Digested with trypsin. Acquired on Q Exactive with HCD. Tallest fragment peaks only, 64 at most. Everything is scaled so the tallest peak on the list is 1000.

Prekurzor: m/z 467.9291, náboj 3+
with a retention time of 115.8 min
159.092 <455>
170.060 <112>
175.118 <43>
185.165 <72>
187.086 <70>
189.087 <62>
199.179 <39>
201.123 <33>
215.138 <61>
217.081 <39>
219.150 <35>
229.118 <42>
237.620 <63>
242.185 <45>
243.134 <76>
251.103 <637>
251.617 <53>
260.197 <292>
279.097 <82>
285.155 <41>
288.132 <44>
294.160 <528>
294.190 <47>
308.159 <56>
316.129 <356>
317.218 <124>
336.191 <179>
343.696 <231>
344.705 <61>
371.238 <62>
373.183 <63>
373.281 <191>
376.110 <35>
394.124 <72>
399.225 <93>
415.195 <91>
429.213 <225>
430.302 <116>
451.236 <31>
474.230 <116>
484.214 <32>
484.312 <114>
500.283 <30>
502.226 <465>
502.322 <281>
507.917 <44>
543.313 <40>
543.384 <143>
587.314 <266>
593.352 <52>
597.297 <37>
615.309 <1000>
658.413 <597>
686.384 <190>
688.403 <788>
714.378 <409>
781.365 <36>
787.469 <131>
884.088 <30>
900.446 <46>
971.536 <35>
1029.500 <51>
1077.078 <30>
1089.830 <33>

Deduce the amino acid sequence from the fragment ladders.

The precursor ion (m/z 467.9291, charge 3+) has a neutral mass of 1400.765 Da.

y ladder as read from the C-terminus, with water plus a proton (19.018) as the base:
y2 260.197: +241.179 = a gap consistent with K + L/I
y3 373.281: +113.084 = L/I
y4 502.322: +129.041 = E
y5 688.403: +186.081 = W
y6 787.469: +99.066 = V
Last y ion to MH+: 614.30 = an unassigned stretch

In the b series, reading runs from the N-terminus and begins at a proton (1.007):
b2 217.081: +216.074 = a gap consistent with D + T, or E + S
b3 373.183: +156.102 = R
b4 502.226: +129.043 = E
b5 615.309: +113.083 = L/I
b6 714.378: +99.069 = V
b8 1029.500: +315.122 = a gap consistent with E + W
The whole peptide (MH+ - H2O) lies 354.26 above the last b ion, matching an unassigned stretch

What the steps support is <216.074>RELVWEL<241.179>; they leave the rest open. L is written for L/I.

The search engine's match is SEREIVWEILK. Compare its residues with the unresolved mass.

SE accounts for the 216.074 gap (calc. 216.075).
LK accounts for the 241.179 gap (calc. 241.179).
Whole peptide: calculated 1400.766 Da, measured 1400.765.

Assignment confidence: 99%
Explained peaks:
- 260.197: y(2)
- 373.281: y(3)
- 502.322: y(4)
- 688.403: y(5)
- 344.705: y(5)++
- 787.469: y(6)
- 593.352: y(9)++
- 217.081: b(2)
- 373.183: b(3)
- 502.226: b(4)
- 251.617: b(4)++
- 615.309: b(5)
- 308.159: b(5)++
- 714.378: b(6)
- 1029.500: b(8)
- 242.185: y(2)-H2O
- 484.312: y(4)-H2O
- 336.191: y(5)-NH3++
- 484.214: b(4)-H2O
- 597.297: b(5)-H2O
- 189.087: a(2)
- 474.230: a(4)
- 587.314: a(5)
- 686.384: a(6)
- 215.138: internal EI-CO
- 243.134: internal EI
- 288.132: internal WE-CO
- 316.129: internal WE
- 415.195: internal ERE
- 429.213: internal WEI
- 159.092: Imm-W
Further peaks fit a co-eluting peptide: DYDILGLK/2 at m/z 468.76, with b(2) 279.097, y(3) 317.218, b(3) 394.124, y(4) 430.302, y(5) 543.384, y(6) 658.413